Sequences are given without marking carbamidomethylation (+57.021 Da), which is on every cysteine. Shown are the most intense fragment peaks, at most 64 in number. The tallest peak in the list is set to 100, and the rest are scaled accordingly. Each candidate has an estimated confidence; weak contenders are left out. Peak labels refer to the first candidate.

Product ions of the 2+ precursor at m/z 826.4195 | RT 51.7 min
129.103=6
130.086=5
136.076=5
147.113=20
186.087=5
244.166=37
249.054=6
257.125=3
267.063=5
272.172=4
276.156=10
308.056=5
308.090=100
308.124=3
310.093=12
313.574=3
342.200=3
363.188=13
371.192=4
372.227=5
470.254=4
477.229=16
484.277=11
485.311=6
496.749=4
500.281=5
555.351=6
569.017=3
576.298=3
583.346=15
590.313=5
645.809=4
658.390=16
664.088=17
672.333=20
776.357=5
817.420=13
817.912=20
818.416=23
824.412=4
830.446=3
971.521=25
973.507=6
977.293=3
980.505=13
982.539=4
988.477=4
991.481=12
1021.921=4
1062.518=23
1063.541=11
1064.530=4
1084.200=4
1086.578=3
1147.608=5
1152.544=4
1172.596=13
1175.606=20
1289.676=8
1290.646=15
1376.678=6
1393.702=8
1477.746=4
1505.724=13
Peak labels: 147.113 y(1), 276.156 y(2), 363.188 y(3), 477.229 y(4), 590.313 y(5), 824.412 y(7), 980.505 y(9), 1152.544 y(11), 500.281 b(4), 672.333 b(6), 991.481 b(9), 1062.518 b(10), 1175.606 b(11), 1376.678 b(13), 1505.724 b(14), 129.103 y(1)-H2O, 130.086 y(1)-NH3, 1147.608 a(11), 817.420 precursor-H2O++, 817.912 precursor-NH3++, 136.076 imm. Y, 818.416 precursor-NH3++ 13C
What it could be:
  LRTEGDGVYALNSEK, probability 0.99
PTMs: none; Chemical formula: C70H114N20O26; Matched intensity: 39%; Backbone bonds with an ion: 9 of 14; Order not fixed by the main ion series: L1-E4, G5-D6, G7-V8

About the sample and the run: Experimental condition: organism: Ixodes scapularis; material: saliva. The sample was digested using trypsin. The mass spectrometer used for acquisition was Q Exactive.